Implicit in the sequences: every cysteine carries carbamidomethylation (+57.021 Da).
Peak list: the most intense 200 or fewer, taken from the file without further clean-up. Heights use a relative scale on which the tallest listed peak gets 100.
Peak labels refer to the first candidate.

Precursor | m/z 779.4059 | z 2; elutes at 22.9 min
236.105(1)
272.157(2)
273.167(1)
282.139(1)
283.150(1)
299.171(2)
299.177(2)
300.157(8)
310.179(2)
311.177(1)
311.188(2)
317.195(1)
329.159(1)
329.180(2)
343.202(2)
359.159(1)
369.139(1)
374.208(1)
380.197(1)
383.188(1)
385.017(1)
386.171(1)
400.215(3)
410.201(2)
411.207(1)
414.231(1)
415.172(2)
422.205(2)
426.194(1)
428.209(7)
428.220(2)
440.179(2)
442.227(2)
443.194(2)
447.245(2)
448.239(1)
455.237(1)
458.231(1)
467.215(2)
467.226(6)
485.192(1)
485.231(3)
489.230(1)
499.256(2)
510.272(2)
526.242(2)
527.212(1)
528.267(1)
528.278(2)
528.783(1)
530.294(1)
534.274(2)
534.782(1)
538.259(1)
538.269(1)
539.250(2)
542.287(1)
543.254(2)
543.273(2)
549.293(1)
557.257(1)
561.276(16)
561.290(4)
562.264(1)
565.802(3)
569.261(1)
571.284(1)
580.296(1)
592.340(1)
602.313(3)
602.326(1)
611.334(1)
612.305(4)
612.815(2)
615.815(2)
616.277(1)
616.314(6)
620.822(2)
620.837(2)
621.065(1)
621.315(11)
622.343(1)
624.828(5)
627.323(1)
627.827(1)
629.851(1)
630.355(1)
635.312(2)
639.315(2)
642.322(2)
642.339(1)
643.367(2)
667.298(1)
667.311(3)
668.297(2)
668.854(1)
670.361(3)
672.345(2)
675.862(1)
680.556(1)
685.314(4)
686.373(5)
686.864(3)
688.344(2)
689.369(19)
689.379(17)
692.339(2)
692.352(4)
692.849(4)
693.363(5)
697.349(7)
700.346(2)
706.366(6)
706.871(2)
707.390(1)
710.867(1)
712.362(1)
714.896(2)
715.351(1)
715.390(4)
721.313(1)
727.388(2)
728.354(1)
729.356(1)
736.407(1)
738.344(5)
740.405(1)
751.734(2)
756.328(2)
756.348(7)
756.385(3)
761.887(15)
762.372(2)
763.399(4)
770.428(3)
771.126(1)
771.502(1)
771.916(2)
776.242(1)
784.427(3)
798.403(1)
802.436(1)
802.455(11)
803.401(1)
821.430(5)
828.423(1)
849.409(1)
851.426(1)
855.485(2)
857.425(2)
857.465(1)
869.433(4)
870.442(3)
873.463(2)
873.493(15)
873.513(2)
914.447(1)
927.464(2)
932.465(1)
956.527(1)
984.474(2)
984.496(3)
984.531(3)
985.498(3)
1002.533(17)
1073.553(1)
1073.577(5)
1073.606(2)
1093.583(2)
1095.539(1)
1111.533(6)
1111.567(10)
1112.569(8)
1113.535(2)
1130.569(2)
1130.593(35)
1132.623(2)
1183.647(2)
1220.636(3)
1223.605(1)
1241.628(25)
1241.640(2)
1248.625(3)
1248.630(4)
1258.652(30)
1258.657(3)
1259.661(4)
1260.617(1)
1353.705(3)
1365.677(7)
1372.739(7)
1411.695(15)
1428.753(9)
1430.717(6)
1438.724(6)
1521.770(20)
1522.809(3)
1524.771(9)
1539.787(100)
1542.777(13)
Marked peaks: 310.179 [y2 +YK] | 561.276 [y4 +NH] | 689.369 [y5 +K] | 802.455 [y6 +I] | 873.493 [y7 +A] | 1002.533 [y8 +E] | 1073.577 [y9 +A] | 1130.593 [y10 +G] | 565.802 [y10++] | 1258.652 [y11 +Q] | 686.373 [y12++ +I] | 1428.753 [y13 +G] | 300.157 [b3 +EGI] | 428.209 [b4 +Q] | 485.231 [b5 +G] | 685.314 [b7 +AE] | 756.348 [b8 +A] | 869.433 [b9 +I] | 1111.567 [b11 +KN] | 1248.630 [b12 +H] | 624.828 [b12++] | 1411.695 [b13 +Y] | 672.345 [y5-NH3] | 984.531 [y8-H2O] | 528.278 [y9-H2O++] | 1241.628 [y11-NH3] | 620.822 [y11-H2O++] | 621.315 [y11-NH3++] | 1353.705 [y12-H2O] | 706.366 [y13-NH3++] | 282.139 [b3-H2O] | 410.201 [b4-H2O] | 467.226 [b5-H2O] | 538.259 [b6-H2O] | 539.250 [b6-NH3] | 667.311 [b7-H2O] | 668.297 [b7-NH3] | 738.344 [b8-H2O] | 851.426 [b9-H2O] | 615.815 [b12-H2O++] | 616.314 [b12-NH3++] | 697.349 [b13-H2O++] | 272.157 [a3] | 400.215 [a4] | 728.354 [a8] | 1220.636 [a12] | 299.171 [internal GIQ] | 415.172 [internal NHY] | 411.207 [b4-H2O isotope] | 528.783 [y9-H2O++ isotope] | 706.871 [y13-NH3++ isotope] | 729.356 [a8 isotope] | 870.442 [b9 isotope] | 1112.569 [b11 isotope] | 1259.661 [y11 isotope]
Putative IDs: {"EGIQGAEAIKNHYK": "99%"}
Modified residues: none | Formula: C68H108N20O22 | Theoretical neutral mass: 1556.7947 Da | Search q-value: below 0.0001 | Source protein: Probable transaldolase (fsa, A0A3M7L8T4) | Location: 35-48 | Organism: Chryseobacterium nematophagum | Neutral mass: 1556.797 Da | Residues the ladder does not order: none

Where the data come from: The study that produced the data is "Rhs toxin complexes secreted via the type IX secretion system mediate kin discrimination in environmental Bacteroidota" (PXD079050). In terms of species, the sample is from Chryseobacterium nematophagum. Protein cleavage by trypsin. Mass spectrometer: timsTOF HT.